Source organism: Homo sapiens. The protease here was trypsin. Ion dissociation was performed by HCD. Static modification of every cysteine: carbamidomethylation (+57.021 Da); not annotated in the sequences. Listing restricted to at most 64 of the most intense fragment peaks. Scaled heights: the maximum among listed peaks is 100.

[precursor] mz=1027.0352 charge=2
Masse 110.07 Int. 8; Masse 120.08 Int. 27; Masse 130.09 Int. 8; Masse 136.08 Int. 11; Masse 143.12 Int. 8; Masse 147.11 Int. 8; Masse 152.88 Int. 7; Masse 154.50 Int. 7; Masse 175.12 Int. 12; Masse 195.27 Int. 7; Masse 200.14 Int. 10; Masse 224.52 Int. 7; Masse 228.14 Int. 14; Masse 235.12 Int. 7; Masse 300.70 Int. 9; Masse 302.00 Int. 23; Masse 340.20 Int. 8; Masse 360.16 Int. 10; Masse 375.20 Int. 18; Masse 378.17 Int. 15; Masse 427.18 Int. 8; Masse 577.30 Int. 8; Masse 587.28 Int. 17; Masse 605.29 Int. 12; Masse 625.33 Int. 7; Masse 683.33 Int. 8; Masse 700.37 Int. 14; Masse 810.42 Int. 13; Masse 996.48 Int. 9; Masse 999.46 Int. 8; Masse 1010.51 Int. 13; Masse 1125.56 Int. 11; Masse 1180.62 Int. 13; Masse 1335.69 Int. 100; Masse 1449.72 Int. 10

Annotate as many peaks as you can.
110.07 [immonium H], 120.08 [immonium F], 200.14 [a2], 228.14 [b2], 340.20 [y3], 360.16 [int. FET-18], 375.20 [b3], 378.17 [int. FET], 587.28 [b5-18], 605.29 [b5], 625.33 [y6], 700.37 [b6-18], 810.42 [y8], 1010.51 [y10], 1125.56 [y11], 1335.69 [y13]

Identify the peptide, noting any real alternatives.
NLFETLPLDSIGQGEVLAH (99%)

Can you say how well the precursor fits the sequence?
The calculated value is m/z 1027.0337, and the resulting error is +1.5 ppm.

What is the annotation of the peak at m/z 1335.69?
m/z 1335.69 is identified as y13, representing the last 13 residues (PLDSIGQGEVLAH), charge 1+.

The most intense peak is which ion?
Peak m/z 1335.69 -> y13: the last 13 residues (PLDSIGQGEVLAH), charge 1+.